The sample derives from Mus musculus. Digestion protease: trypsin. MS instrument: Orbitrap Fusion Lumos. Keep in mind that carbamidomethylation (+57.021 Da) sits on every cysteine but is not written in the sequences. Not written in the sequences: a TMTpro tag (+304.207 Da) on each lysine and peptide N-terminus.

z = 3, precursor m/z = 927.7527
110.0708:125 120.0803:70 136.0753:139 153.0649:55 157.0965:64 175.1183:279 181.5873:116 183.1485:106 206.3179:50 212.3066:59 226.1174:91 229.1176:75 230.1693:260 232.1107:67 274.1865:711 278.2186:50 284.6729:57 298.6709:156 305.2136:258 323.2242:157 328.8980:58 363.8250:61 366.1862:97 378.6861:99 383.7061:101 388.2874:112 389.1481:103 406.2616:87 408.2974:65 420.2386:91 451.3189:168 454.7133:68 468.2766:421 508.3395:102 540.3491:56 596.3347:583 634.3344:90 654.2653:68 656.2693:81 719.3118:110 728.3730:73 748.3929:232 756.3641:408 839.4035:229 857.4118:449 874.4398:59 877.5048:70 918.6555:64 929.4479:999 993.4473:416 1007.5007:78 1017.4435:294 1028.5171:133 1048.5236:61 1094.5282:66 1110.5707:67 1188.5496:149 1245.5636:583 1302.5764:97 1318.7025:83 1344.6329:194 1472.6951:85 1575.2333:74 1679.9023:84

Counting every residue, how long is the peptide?
It has 21 residues.

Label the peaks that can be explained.
- y8-CH4SO, 929.4479
- y2, 274.1865
- b2, 596.3347
- b7, 1245.5636
- b4, 857.4118
- b1, 468.2766
- y8, 993.4473
- b3, 756.3641
- b5, 1017.4435
- y1, 175.1183
- cleaved tag, 305.2136
- b4-H2O, 839.4035
- y12-CH4SO, 1344.6329
- y10-CH4SO, 1188.5496
- imm Y, 136.0753
- y9-CH4SO, 1028.5171
- y6-CH4SO, 719.3118
- int(CLD), 389.1481
- b8, 1302.5764
- y14-CH4SO, 1472.6951
- int(LD), 229.1176
- a3, 728.3730
- int(VG), 157.0965

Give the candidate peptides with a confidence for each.
YQCTCLDGAVGCVPLCSM[+15.9949]DVR
Confidence in the match: 99%

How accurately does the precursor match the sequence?
The calculated m/z comes out at 927.7534, for an error of -0.8 ppm.

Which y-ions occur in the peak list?
y1, y2 and y8.